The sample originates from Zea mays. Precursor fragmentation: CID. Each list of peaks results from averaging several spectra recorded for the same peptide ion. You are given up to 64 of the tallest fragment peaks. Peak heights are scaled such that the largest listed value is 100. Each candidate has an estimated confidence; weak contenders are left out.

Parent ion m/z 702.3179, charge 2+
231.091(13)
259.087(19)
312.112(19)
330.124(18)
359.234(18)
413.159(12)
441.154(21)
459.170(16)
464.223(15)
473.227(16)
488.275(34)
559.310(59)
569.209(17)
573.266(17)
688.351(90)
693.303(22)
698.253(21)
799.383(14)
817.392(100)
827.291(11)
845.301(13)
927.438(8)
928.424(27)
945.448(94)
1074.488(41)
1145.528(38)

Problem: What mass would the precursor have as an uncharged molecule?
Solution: It comes to 1402.621 Da, via (m/z − 1.00728) × 2.

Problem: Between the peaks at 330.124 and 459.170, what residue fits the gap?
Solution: Difference 129.046, in line with glutamate (E) (residue mass 129.043).

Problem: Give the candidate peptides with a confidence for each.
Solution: EEAEQEEAEALR, probability 0.99

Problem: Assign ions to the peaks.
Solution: 359.234 (y3) | 488.275 (y4) | 559.310 (y5) | 688.351 (y6) | 817.392 (y7) | 945.448 (y8) | 473.227 (y8 2+) | 1074.488 (y9) | 1145.528 (y10) | 573.266 (y10 2+) | 259.087 (b2) | 330.124 (b3) | 459.170 (b4) | 845.301 (b7) | 799.383 (y7-H2O) | 927.438 (y8-H2O) | 928.424 (y8-NH3) | 464.223 (y8-H2O 2+) | 312.112 (b3-H2O) | 441.154 (b4-H2O) | 569.209 (b5-H2O) | 698.253 (b6-H2O) | 827.291 (b7-H2O) | 231.091 (a2) | 693.303 (precursor-H2O 2+)

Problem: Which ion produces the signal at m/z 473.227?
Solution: That peak, m/z 473.227, is y8 2+: the last 8 residues (QEEAEALR), charge 2+.

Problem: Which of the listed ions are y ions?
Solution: y3, y4, y5, y6, y7, y8, y9 and y10.

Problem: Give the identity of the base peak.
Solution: That's y7 at m/z 817.392, in other words the last 7 residues (EEAEALR), charge 1+.